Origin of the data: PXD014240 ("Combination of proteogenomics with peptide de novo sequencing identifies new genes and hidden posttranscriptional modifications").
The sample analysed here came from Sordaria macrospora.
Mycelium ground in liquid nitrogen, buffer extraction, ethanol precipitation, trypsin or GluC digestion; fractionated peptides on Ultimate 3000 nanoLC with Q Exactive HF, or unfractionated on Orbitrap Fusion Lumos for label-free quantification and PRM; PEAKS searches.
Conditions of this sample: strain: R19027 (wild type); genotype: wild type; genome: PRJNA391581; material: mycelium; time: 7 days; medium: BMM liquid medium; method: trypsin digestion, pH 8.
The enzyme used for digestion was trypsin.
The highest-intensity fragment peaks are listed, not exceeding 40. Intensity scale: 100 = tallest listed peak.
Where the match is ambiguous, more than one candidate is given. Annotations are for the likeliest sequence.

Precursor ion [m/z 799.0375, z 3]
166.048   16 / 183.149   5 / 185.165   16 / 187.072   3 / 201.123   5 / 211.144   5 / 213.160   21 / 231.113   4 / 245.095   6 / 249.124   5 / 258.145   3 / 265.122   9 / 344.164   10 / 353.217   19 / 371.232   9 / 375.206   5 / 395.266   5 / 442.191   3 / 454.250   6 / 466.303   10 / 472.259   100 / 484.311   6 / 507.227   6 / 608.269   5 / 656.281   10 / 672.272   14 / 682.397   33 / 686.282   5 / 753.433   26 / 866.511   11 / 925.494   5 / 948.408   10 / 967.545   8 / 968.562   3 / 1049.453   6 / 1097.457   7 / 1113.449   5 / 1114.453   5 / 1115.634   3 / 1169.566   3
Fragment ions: 375.206: y3 +PMK, 472.259: y4 +P, 682.397: y6 +PI, 753.433: y7 +A, 866.511: y8 +L, 454.250: y4-H2O, 183.149: PI-CO internal, 187.072: GE internal, 201.123: SL internal, 211.144: PI internal, 231.113: FT-H2O internal, 249.124: FT internal, 258.145: SLG internal, 395.266: LAPI internal
Candidates: {"VNC[Cysteinyl]EDNTSLGEFTLAPIPPMK": "30%"}
Observed mass: 2394.091 Da